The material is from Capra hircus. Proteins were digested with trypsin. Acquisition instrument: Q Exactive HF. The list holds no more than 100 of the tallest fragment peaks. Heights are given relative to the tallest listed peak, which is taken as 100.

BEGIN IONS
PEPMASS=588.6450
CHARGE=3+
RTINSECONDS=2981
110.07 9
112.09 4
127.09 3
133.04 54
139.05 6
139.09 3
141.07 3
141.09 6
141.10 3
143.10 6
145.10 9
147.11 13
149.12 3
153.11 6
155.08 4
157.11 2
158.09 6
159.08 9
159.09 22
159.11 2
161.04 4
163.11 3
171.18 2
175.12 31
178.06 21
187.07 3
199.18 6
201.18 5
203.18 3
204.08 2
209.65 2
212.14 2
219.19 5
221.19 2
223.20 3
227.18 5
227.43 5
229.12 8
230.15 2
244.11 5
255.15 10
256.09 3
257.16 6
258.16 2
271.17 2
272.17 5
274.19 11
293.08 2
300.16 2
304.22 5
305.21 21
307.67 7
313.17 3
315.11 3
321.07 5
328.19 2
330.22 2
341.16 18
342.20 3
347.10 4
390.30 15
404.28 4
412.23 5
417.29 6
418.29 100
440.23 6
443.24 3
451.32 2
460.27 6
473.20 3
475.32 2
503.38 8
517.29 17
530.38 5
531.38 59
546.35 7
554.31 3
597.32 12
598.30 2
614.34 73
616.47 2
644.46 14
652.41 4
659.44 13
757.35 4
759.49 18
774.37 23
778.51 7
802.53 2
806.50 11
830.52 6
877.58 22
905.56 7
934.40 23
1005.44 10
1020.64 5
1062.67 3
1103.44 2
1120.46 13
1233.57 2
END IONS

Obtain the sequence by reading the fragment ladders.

The precursor ion (m/z 588.6450, charge 3+) has a neutral mass of 1762.913 Da.

y ladder from the C-terminus, baseline water + proton = 19.018:
y1 175.12: +156.10 = R
y2 274.19: +99.07 = V
y3 460.27: +186.08 = W
y4 517.29: +57.02 = G
y5 614.34: +97.05 = P
y6 774.37: +160.03 = C(+57.02)
y7 934.40: +160.03 = C(+57.02)
y8 1005.44: +71.04 = A
y9 1120.46: +115.02 = a gap consistent with D
What remains between the final y ion and the whole peptide (MH+)? 643.46 = an open gap

b series, read from the N-terminus, starting from a proton (1.007):
b1 418.29: +417.28 = L/I with the terminal +304.21
b2 531.38: +113.09 = L/I
b3 644.46: +113.08 = L/I
b4 759.49: +115.03 = a gap consistent with D
b5 830.52: +71.03 = A

That gives [iTRAQ8plex]-LLL{115.03}AC[Carbamidomethyl]C[Carbamidomethyl]PGWVR; these steps do not settle the rest. I and L are not distinguished.

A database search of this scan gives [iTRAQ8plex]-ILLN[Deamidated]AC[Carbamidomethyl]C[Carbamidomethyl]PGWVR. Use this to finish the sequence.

N[Deamidated] weighs 115.027, for the gap of 115.03.
Whole peptide: calculated 1762.917 Da, measured 1762.913.

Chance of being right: 99%
Peak labels:
- b1, 418.29
- y5, 614.34
- b2, 531.38
- imm. C(cam), 133.04
- y1, 175.12
- y6, 774.37
- y7, 934.40
- imm. W, 159.09
- internal PGW, 341.16
- b4, 759.49
- y4, 517.29
- a1, 390.30
- b3, 644.46
- y9, 1120.46
- y5-17, 597.32
- y2, 274.19
- y8, 1005.44
- internal N[Deamidated]A-28, 159.08
- internal LN[Deamidated], 229.12
- a2, 503.38
- y5(2+), 307.67
- internal LL-28, 199.18
- b5, 830.52
- internal PGWV, 440.23
- y1-17, 158.09
- y3, 460.27
- y2-17, 257.16
- internal GW, 244.11
- internal C[Carbamidomethyl]C[Carbamidomethyl], 321.07
- internal LL, 227.18
- internal N[Deamidated]AC[Carbamidomethyl], 347.10
- internal PG, 155.08
- imm. R-17, 112.09
- y6-17, 757.35
- internal C[Carbamidomethyl]PG, 315.11
- internal N[Deamidated]A, 187.07
- internal LLN[Deamidated], 342.20
- y3-17, 443.24
- internal PG-28, 127.09
- internal LN[Deamidated]A, 300.16
- y1-18, 157.11
- y9-17, 1103.44
- internal C[Carbamidomethyl]C[Carbamidomethyl]-28, 293.08
- a5, 802.53
- a3, 616.47